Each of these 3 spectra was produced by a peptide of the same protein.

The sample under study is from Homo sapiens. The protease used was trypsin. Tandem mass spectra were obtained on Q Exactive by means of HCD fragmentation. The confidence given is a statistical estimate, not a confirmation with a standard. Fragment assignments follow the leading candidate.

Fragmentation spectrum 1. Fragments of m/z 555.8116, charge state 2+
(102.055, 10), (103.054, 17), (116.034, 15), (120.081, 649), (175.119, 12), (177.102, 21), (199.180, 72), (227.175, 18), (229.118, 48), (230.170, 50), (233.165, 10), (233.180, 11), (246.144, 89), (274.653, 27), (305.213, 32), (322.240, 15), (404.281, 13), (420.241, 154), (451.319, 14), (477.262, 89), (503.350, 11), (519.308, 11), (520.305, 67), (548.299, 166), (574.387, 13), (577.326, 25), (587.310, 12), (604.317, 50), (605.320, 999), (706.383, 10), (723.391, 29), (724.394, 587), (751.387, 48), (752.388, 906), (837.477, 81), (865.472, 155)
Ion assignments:
116.034,y1-NH3
120.081,F immonium
199.180,int. LI-CO
227.175,int. LI
229.118,y2-NH3
246.144,y2
305.213,intact tag
420.241,b1
477.262,b2
520.305,a3
548.299,b3
577.326,a4
587.310,b4-H2O
605.320,b4
724.394,a5
752.388,b5
837.477,a6
865.472,b6
Shortlist:
#1 [TMTpro]-DGAGFLIN (confident, 99%)

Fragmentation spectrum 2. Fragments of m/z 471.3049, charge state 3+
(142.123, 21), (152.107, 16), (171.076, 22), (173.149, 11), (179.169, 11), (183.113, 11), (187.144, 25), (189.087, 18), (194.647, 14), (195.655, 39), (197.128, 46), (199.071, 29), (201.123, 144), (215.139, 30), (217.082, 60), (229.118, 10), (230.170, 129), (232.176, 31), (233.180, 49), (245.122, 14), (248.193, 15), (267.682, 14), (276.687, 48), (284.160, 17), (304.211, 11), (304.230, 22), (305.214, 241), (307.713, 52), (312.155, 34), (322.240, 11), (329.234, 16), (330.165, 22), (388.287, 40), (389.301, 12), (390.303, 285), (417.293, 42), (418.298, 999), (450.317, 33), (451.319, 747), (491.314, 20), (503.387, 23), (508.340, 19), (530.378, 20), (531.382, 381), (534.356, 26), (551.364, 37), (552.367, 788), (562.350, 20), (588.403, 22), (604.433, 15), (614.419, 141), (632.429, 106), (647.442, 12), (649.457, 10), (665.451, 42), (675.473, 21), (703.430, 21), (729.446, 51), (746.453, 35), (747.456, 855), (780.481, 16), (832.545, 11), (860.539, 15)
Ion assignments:
187.144,int. LT-CO
189.087,int. TD-CO
197.128,int. LT-H2O
199.071,int. TD-H2O
201.123,int. DI-CO
215.139,int. LT
217.082,int. TD
229.118,int. DI
267.682,y2-H2O 2+
276.687,y2 2+
305.214,intact tag
312.155,int. LTD-H2O
330.165,int. LTD
390.303,a1
418.298,b1
451.319,y1
503.387,a2
531.382,b2
534.356,y2-H2O
552.367,y2
604.433,a3
614.419,b3-H2O
632.429,b3
647.442,y3-H2O
665.451,y3
729.446,b4-H2O
747.456,b4
780.481,y4
832.545,a5
860.539,b5
Shortlist:
#1 [TMTpro]-ILTDITK[TMTpro] (confident, 99%)

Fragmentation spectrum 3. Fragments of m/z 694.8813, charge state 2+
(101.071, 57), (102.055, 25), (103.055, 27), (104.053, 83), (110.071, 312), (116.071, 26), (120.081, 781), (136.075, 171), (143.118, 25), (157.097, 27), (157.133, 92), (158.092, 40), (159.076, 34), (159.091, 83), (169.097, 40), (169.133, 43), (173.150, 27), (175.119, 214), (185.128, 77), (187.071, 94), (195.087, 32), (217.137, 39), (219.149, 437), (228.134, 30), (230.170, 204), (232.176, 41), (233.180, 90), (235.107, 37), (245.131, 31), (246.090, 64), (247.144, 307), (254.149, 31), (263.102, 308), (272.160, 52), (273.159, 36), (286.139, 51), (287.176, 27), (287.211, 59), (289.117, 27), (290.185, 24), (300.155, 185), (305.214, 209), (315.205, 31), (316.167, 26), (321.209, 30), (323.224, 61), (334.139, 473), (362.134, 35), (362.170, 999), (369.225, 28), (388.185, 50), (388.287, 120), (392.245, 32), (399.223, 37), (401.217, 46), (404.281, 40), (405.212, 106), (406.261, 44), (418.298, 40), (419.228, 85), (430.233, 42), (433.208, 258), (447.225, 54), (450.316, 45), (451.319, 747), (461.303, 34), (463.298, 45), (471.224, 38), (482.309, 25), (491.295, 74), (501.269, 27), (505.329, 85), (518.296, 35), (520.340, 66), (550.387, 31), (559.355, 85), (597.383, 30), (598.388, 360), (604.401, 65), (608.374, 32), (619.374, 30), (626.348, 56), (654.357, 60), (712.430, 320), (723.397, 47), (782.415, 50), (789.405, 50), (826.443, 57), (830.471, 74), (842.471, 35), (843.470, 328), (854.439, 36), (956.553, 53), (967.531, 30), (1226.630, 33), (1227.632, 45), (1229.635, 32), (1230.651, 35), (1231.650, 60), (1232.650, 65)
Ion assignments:
104.053,M immonium
120.081,F immonium
157.133,int. AI-CO
159.076,int. DA-CO
185.128,int. AI
187.071,int. DA
217.137,int. IM-CO
219.149,a2
235.107,int. FD-CO
245.131,int. IM
246.090,int. MN
247.144,b2
263.102,int. FD
300.155,int. DAI
305.214,intact tag
316.167,int. AIM
334.139,int. FDA
362.170,b3
405.212,a4
433.208,b4
447.225,int. FDAI
451.319,y1
598.388,y2
712.430,y3
826.443,y4-NH3
843.470,y4
956.553,y5
Shortlist:
#1 VFDAIMNFK[TMTpro] (confident, 99%)

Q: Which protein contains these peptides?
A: Elongation factor 2 (EEF2, P13639).

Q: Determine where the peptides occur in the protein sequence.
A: DGAGFLIN (94-101), VFDAIMNFK (300-308), ILTDITK (661-667).

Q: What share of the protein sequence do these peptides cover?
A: The peptides include 24 of the 858 residues of the protein (3%).